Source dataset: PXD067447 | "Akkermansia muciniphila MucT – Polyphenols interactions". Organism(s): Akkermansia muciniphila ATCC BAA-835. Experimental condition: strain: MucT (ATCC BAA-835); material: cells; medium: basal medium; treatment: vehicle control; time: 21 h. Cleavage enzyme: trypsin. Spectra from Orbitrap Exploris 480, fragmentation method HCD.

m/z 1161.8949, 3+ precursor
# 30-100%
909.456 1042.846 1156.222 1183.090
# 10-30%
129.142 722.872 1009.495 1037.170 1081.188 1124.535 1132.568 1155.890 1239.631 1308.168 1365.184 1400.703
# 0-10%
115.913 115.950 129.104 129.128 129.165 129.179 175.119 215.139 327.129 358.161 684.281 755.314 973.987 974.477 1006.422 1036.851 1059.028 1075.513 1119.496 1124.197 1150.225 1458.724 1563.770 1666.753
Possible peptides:
1. IEDPNDANHLTFVAEPFENGYGHTLGNSLRR (confidence 90%)
Mods: none; Chemical formula: C152H227N45O50; Monoisotopic mass: 3482.6603 Da; Precursor mass error: +0.7 ppm; Intensity explained: 81%; Bonds covered: 15 of 30; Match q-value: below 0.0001; From protein: DNA-directed RNA polymerase subunit alpha (rpoA, B2UL53); Residues: 29-59; Measured neutral mass: 3482.663 Da
Labelled peaks: 175.119 -> y1 | 722.872 -> y13 2+ | 909.456 -> y16 2+ | 973.987 -> y17 2+ | 1009.495 -> y18 2+ | 1059.028 -> y19 2+ | 1132.568 -> y20 2+ | 1183.090 -> y21 2+ | 1239.631 -> y22 2+ | 1308.168 -> y23 2+ | 1365.184 -> y24 2+ | 1400.703 -> y25 2+ | 1563.770 -> y28 2+ | 1042.846 -> y28 3+ | 1081.188 -> y29 3+ | 1124.197 -> y30 3+ | 358.161 -> b3 | 684.281 -> b6 | 755.314 -> b7 | 1006.422 -> b9 | 1119.496 -> b10 | 1666.753 -> b15 | 215.139 -> a2 | 1155.890 -> precursor-H2O 3+ | 1156.222 -> precursor-NH3 3+ | 327.129 -> internal DPN | 1124.535 -> y30 3+ isotope